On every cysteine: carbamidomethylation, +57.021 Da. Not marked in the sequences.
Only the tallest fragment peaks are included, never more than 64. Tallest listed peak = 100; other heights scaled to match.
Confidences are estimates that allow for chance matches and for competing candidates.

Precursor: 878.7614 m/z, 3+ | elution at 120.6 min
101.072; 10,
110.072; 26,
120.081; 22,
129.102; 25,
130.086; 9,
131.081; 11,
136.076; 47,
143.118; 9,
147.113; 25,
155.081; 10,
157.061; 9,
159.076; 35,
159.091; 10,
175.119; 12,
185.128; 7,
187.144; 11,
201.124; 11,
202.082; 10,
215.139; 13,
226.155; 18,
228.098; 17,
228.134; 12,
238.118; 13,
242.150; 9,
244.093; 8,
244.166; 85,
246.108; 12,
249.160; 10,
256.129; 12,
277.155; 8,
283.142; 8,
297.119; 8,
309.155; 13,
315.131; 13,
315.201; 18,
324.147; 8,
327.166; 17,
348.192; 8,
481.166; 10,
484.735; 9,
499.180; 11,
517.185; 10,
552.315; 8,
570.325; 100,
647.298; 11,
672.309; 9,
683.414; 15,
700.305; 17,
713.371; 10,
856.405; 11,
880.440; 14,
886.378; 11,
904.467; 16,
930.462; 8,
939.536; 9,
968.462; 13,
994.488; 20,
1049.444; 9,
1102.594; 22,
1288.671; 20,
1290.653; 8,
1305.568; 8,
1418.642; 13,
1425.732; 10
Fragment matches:
101.072 immonium Q
110.072 immonium H
129.102 y1-18
130.086 y1-17
131.081 a2
136.076 immonium Y
147.113 y1
155.081 internal-PG
159.076 b2
159.091 immonium W
202.082 internal-SN
226.155 y2-18
228.098 b3-18
228.134 y5-18^2+
238.118 internal-PGT-18
242.150 internal-QL
244.166 y2
246.108 b3
256.129 internal-PGT
277.155 y6-17^2+
315.131 b4-18
315.201 y3
324.147 internal-HW
327.166 internal-PGTA
517.185 b6-17
552.315 y6-18
570.325 y6
647.298 b7
683.414 y7
713.371 y12^2+
930.462 y16^2+
939.536 y9
994.488 y18^2+
1102.594 y10
1288.671 y11
1425.732 y12
Peptide candidates:
#1 TGSSSNIGAGYDVHWYQQLPGTAPK (confidence 0.99)
PTMs: none | Elemental formula: C117H172N32O38 | Monoisotopic mass: 2633.2510 Da | Precursor mass error: +4.3 ppm | Source protein: Immunoglobulin lambda variable 1-40 (IGLV1-40, P01703) | Residues: 42-66 | Species: Homo sapiens

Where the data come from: The sample comes from Homo sapiens. Experimental condition: material: breast tumour tissue (FFPE) spiked with super-SILAC mix. The data were collected using HCD fragmentation.